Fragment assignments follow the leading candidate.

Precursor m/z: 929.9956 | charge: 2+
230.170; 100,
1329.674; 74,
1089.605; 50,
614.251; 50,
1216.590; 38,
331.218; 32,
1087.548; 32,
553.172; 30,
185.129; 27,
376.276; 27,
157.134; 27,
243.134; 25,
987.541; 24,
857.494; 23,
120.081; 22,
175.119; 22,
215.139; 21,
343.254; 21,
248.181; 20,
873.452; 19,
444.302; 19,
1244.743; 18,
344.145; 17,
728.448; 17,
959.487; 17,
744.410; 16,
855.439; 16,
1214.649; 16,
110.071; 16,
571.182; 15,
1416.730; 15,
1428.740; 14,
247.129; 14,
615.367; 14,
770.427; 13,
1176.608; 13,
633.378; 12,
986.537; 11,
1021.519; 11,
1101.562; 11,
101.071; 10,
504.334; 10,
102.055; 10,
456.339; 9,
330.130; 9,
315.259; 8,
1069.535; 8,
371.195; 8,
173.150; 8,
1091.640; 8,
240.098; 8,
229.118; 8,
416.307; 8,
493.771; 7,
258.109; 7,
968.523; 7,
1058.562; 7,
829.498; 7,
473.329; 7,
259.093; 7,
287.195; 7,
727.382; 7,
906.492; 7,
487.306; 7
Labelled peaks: [(247.129, "y2 +LD"), (873.452, "y8"), (243.134, "b2 +IE"), (371.195, "b3 +Q"), (728.448, "b4 +K[+229.1629]"), (857.494, "b5 +E"), (986.537, "b6 +E"), (1214.649, "b8 +LD"), (1329.674, "b9 +D"), (1428.740, "b10 +V"), (229.118, "y2-H2O"), (855.439, "y8-H2O"), (968.523, "b6-H2O"), (215.139, "a2"), (829.498, "a5"), (330.130, "int. DDV"), (344.145, "int. LDD"), (615.367, "int. EQK[+229.1629]"), (744.410, "int. EQK[+229.1629]E"), (101.071, "immonium Q"), (102.055, "immonium E"), (230.170, "cleaved tag")]
Best hit: IEQK[+229.1629]EELDDVIALD (confidence 99%)
Elemental formula: C78[13C]4H136N17[15N]O30; Share of listed intensity explained: 39%; Organism: Homo sapiens; Order not fixed by the main ion series: I1-E2, L7-D8, I11-A12, L13-D14

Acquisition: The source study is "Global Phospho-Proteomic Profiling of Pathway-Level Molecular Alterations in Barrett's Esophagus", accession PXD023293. Species sampled: Homo sapiens. The sample: material: esophageal biopsy; multiplexed: Barrett's esophagus, paired adjacent normal and non-Barrett's control biopsies. Cleavage enzyme: trypsin. Measurements were performed with Q Exactive HF-X as the instrument. Peaks come from MaxQuant's processed lists, in which most multiply charged fragments are given as 1+.